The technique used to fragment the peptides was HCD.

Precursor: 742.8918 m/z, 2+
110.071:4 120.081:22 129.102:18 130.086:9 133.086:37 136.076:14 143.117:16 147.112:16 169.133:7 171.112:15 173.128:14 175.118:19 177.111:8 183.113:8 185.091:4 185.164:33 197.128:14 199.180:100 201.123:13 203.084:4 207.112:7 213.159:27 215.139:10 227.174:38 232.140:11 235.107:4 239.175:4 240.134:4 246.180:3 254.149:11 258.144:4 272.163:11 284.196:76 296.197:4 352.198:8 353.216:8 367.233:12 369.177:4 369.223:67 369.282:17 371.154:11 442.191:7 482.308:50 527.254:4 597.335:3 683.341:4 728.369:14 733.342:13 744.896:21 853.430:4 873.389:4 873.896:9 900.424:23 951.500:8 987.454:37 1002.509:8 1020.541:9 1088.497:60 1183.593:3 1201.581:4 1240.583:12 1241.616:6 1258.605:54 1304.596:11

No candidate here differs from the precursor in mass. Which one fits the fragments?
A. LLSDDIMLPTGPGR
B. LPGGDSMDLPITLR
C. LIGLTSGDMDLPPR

Which one? C, LIGLTSGDMDLPPR.

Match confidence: 0.99
Assignments:
ion	m/z
a2	199.180
b3	284.196
y3	369.223
y10	1088.497
y12	1258.605
y4	482.308
b2	227.174
y9	987.454
y8	900.424
y1	175.118
internal IG-CO	143.117
internal IG	171.112
internal LT-H2O	197.128
y6	728.369
y12-H2O	1240.583
internal LT	215.139
y3-NH3	352.198
y11	1201.581
y5	597.335